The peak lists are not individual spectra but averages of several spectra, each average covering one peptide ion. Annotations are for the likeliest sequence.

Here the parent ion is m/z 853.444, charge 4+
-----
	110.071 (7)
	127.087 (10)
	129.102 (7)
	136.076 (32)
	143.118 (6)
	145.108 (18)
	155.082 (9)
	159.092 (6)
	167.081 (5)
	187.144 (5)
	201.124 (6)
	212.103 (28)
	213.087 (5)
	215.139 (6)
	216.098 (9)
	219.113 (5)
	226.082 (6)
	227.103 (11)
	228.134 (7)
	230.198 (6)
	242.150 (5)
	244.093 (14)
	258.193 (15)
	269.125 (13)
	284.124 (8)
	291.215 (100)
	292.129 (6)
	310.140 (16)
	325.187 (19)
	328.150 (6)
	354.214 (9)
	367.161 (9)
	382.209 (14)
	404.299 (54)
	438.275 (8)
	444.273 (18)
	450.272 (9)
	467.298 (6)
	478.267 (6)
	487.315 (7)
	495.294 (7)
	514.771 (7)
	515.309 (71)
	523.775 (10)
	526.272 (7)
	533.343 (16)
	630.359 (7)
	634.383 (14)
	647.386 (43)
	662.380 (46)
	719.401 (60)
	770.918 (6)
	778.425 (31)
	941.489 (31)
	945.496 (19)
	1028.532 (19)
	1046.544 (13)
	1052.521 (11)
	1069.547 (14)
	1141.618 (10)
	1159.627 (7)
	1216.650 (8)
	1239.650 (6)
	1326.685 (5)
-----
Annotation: 291.215 -> y_1 +K(itraq4) | 404.299 -> y_2 +I | 533.343 -> y_3 +E | 647.386 -> y_4 +N | 778.425 -> y_5 +M | 941.489 -> y_6 +Y | 1069.547 -> y_7 +Q | 1239.650 -> y_9 +GI | 1326.685 -> y_10 +S | 258.193 -> b_1 +(itraq4)-I | 444.273 -> b_2 +W | 515.309 -> b_3 +A | 662.380 -> b_4 +F | 719.401 -> b_5 +G | 945.496 -> b_7 +PE | 1046.544 -> b_8 +T | 1159.627 -> b_9 +I | 1216.650 -> b_10 +G | 630.359 -> y_4-NH3 | 1052.521 -> y_7-NH3 | 526.272 -> y_7-H2O 2+ | 1028.532 -> b_8-H2O | 1141.618 -> b_9-H2O | 230.198 -> a_1 | 487.315 -> a_3 | 634.383 -> a_4 | 127.087 -> GP-CO internal | 155.082 -> GP internal | 187.144 -> TI-CO internal | 212.103 -> PN internal | 215.139 -> TI internal | 216.098 -> NT internal | 219.113 -> AF internal | 226.082 -> NE-H2O internal | 227.103 -> PE internal | 228.134 -> NL internal | 242.150 -> IQ internal | 244.093 -> NE internal | 269.125 -> GPN internal | 284.124 -> GPE internal | 292.129 -> QY internal | 310.140 -> PET-H2O internal | 325.187 -> PNL internal | 328.150 -> PET internal | 382.209 -> IGPN internal | 438.275 -> PNLL internal | 136.076 -> immonium Y | 159.092 -> immonium W | 145.108 -> cleaved tag
First choice: (itraq4)-IWAFGPETIGPNLLTDNTSGIQYMNEIK(itraq4), very high
Mods: an iTRAQ 4-plex tag on the N-terminus and an iTRAQ 4-plex tag on K28; Bond coverage: 18 of 27

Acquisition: Sampled organism(s): Plasmodium falciparum. Fragmentation | HCD.